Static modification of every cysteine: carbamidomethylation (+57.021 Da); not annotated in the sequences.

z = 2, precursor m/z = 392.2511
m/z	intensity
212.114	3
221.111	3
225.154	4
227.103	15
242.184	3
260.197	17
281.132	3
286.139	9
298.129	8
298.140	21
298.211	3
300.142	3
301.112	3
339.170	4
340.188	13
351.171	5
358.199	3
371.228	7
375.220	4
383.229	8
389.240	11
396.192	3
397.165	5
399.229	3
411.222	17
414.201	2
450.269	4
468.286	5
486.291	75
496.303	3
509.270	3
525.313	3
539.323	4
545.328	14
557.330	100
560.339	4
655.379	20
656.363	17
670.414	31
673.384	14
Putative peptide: IIAPELK
Probability: 99%
Not ruled out: none close
Chemical formula: C37H66N8O10
Monoisotopic mass: 782.4902 Da
Matched intensity: 68%
Bonds covered: 5 of 6
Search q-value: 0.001
Source protein: Glutathione synthetase (gshB, Q9ABS9)
Species: Caulobacter vibrioides
Measured neutral mass: 782.488 Da
Assignments:
int(PE): 227.103
y2-H2O: 242.184
y2: 260.197
int(APE): 298.140
b3: 298.211
int(PEL): 340.188
y3-H2O: 371.228
y3: 389.240
int(IAPE): 411.222
y4-H2O: 468.286
y4: 486.291
y5-H2O: 539.323
y5: 557.330
y6: 670.414

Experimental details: The sample comes from Caulobacter vibrioides NA1000. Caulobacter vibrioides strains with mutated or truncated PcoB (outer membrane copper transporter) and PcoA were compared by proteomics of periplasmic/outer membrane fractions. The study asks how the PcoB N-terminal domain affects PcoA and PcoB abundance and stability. The sample: strain: NA1000; medium: PYE. The peptides result from digestion with trypsin. The spectra were recorded on timsTOF Pro.